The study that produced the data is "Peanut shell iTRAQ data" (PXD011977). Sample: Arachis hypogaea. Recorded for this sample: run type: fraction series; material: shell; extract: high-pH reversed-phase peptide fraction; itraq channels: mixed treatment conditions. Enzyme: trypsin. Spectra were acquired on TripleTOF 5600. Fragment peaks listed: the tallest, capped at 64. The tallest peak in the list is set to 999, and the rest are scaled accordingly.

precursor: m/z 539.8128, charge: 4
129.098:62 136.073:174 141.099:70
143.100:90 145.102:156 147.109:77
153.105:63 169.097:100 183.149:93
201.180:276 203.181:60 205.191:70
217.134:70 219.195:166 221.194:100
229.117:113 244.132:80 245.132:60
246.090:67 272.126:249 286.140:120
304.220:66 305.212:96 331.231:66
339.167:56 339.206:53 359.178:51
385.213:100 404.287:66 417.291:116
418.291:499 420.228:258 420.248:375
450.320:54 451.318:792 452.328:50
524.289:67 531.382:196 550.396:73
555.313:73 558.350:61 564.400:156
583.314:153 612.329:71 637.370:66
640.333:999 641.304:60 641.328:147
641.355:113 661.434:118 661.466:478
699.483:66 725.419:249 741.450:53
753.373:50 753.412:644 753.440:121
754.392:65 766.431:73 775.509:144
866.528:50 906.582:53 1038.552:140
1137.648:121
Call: (+304.21)-DYGLIDGVIMNPLK(+304.21) (50%) / (+304.21)-DYGLLDGVIMNPLK(+304.21) (50%)
Mass alone cannot separate the I and L versions.
Peaks accounted for under the best match:
imm(Y)	136.073
internal-IM	245.132
internal-DGV	272.126
internal-IDG	286.140
y3 2+	331.231
internal-IMN	359.178
internal-IDGV	385.213
b1	420.248
y1	451.318
a2	555.313
y2	564.400
b2	583.314
a3	612.329
y9-NH3 2+	637.370
b3	640.333
y3	661.466
a4	725.419
b4	753.412
y4	775.509
b7	1038.552